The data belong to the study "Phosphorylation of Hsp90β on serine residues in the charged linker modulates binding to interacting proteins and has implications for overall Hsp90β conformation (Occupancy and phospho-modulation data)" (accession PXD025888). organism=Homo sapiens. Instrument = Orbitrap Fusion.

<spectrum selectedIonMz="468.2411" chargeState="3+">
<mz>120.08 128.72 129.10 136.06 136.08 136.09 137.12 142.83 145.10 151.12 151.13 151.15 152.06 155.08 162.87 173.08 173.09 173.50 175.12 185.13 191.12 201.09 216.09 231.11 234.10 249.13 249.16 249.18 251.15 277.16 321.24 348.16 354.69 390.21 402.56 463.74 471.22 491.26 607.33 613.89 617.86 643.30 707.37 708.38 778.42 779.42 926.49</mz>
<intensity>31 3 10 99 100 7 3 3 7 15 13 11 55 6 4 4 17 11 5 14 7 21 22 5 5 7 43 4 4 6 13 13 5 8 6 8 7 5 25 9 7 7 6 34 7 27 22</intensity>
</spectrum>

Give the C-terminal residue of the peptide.
That is lysine (K).

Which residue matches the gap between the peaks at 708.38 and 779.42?
Taking the difference yields 71.04, in agreement with alanine (A), residue mass 71.04.

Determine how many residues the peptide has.
12 residues long.

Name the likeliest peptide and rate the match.
YLAEFATGNDR[Label:13C(6)15N(4)]K[Label:13C(6)15N(2)]
Assignment confidence: confident, 99%

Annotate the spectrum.
y2 (321.24), y5 (607.33), y6 (708.38), y6++ (354.69), y7 (779.42), y8 (926.49), y8++ (463.74), b2 (277.16), y1-H2O (137.12), a2 (249.16), internal-AT-CO (145.10), internal-AT-H2O (155.08), internal-AT (173.09), internal-LA (185.13), internal-AE (201.09), internal-AEF (348.16), immonium F (120.08), immonium Y (136.08)

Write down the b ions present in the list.
b2.

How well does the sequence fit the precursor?
m/z calculated: 468.2409. Resulting error: +0.5 ppm.

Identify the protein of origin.
14-3-3 protein epsilon (YWHAE, P62258), residues 131 to 142.